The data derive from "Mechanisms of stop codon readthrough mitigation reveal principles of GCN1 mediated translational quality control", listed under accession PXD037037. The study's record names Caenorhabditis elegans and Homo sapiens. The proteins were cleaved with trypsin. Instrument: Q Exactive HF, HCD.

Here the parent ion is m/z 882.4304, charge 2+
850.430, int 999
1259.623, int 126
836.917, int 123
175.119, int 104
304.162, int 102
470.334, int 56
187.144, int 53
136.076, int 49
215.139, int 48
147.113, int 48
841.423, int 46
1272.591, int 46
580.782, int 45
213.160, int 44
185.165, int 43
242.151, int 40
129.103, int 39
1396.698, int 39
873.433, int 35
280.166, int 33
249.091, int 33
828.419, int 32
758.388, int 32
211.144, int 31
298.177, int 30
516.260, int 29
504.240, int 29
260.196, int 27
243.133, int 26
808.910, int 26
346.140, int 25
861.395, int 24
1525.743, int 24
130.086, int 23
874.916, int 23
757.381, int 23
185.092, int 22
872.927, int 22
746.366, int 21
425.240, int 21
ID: M(+15.99)TLLEEELERAEER
Probability correct: 99%
Lower-ranked matches: none close
PTMs: oxidation on M1
Matched intensity: 57%
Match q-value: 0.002
Order not fixed by the main ion series: L3-E5, E7-R10, A11-E12
Marked peaks: 175.119 = y(1); 185.092 = b(2)-CH4SO; 249.091 = b(2); 298.177 = b(3)-CH4SO; 304.162 = y(2); 504.240 = y(4); 516.260 = y(8)^2; 580.782 = y(9)^2; 758.388 = y(12)^2; 808.910 = y(13)^2; 850.430 = parent-CH4SO^2; 1396.698 = b(12)-CH4SO; 1525.743 = b(13)-CH4SO